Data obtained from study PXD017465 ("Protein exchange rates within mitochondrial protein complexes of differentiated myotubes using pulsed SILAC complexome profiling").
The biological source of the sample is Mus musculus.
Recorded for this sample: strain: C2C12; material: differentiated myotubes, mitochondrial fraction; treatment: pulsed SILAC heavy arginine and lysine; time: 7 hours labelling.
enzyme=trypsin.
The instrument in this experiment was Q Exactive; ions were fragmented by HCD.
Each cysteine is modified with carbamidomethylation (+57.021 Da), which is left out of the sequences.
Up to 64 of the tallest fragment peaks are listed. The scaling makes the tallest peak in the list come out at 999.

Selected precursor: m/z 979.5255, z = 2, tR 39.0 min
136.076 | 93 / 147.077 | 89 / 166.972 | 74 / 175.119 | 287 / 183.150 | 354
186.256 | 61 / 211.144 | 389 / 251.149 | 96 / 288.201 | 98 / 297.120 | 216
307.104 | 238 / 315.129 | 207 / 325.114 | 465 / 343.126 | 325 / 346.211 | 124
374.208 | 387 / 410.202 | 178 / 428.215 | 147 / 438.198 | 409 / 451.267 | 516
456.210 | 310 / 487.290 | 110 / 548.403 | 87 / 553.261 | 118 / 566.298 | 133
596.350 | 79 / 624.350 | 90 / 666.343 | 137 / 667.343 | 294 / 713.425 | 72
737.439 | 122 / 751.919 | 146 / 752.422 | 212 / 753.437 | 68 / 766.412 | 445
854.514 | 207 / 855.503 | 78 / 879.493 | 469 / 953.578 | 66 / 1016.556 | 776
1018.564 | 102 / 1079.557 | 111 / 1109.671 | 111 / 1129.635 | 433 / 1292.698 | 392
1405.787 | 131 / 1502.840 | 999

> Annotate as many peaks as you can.
- y1 +R, 175.12
- y2 +L, 288.20
- y3 +Y, 451.27
- y4 +D, 566.30
- y5 +T, 667.34
- y6 +V, 766.41
- y7 +L, 879.49
- y8 +H, 1016.56
- y9 +L, 1129.64
- y10 +Y, 1292.70
- y11 +L, 1405.79
- y12 +P, 1502.84
- y12^2, 751.92
- b4, 343.13
- b5 +L, 456.21
- b6 +P, 553.26
- b7 +L, 666.34
- b10 +YLH, 1079.56
- b4-H2O, 325.11
- b5-H2O, 438.20
- a4, 315.13
- a5, 428.22
- int(LP-CO), 183.15
- int(LP), 211.14
- int(LH), 251.15
- int(PLY), 374.21
- int(LPLY), 487.29
- int(PLYLH), 624.35
- int(PLYLHL), 737.44
- Imm-Y, 136.08
- y12^2 isotope, 752.42

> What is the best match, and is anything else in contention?
[-17.0265]-QGSSLPLYLHLVTDYLR (99%)

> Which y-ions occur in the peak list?
y1, y2, y3, y4, y5, y6, y7, y8, y9, y10, y11 and y12.